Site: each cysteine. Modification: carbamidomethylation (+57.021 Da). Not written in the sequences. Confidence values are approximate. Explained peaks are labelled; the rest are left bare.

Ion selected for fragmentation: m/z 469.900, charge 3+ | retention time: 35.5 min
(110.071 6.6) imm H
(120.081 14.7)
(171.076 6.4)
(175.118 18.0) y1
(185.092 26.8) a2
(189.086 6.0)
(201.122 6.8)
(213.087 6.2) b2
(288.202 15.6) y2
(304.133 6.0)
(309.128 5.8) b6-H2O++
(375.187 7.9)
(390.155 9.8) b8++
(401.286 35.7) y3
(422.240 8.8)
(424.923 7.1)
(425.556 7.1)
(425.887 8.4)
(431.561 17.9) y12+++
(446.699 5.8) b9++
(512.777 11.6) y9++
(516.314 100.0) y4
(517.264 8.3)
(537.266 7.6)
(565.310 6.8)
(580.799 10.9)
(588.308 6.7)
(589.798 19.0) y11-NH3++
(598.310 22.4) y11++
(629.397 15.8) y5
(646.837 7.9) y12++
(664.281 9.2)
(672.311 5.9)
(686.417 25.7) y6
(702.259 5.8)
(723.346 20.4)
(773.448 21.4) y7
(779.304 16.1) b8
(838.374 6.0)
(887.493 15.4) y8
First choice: DPGNHNSGIDLLR - 90%
Molecular formula: C58H94N20O21 | Theoretical neutral mass: 1406.6902 Da | Matched intensity: 71% | Bond coverage: 11 of 12 | Protein: Claudin domain-containing protein 1 (CLDND1, Q9NY35) | Residues: 121-133 | Protein's organism: Homo sapiens | Neutral mass: 1406.678 Da | Order not fixed by the main ion series: G3-N4

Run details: The sample was obtained from Homo sapiens. Fragmentation method: HCD.